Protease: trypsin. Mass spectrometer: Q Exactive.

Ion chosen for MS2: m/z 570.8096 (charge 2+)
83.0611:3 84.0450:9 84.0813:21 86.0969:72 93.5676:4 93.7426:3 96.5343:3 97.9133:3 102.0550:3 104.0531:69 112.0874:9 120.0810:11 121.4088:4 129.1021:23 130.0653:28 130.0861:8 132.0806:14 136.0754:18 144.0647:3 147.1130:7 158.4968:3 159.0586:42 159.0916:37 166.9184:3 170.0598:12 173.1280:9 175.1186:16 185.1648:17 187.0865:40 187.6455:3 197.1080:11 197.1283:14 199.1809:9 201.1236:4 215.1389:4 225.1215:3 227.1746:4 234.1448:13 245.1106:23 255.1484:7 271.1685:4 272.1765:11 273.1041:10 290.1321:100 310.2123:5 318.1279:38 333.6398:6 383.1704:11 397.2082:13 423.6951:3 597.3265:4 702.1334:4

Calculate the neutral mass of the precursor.
Neutral mass = 2 × (m/z − 1.00728) = 1139.605 Da.

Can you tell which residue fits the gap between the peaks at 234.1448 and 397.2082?
The match is tyrosine (Y): gap 163.0634, residue mass 163.0633.

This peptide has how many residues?
Number of residues: 9.

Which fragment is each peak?
| m/z | ion |
|---|---|
| 147.1130 | y1 |
| 234.1448 | y2 |
| 397.2082 | y3 |
| 597.3265 | y5 |
| 318.1279 | b2 |
| 129.1021 | y1-H2O |
| 130.0861 | y1-NH3 |
| 290.1321 | a2 |
| 173.1280 | internal TV-CO |
| 197.1283 | internal IT-H2O |
| 199.1809 | internal II-CO |
| 201.1236 | internal TV |
| 215.1389 | internal IT |
| 227.1746 | internal II |
| 84.0813 | imm. K-NH3 |
| 86.0969 | imm. L/I |
| 104.0531 | imm. M |
| 136.0754 | imm. Y |
| 159.0916 | imm. W |

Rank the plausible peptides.
1. MWIITVYSK, 98%

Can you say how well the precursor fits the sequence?
Calc. m/z 570.8097, error -0.2 ppm.

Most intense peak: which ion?
The m/z 290.1321 peak is a2, meaning the first 2 residues (MW), charge 1+, minus CO.

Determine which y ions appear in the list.
y1, y2, y3 and y5.

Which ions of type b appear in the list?
b2.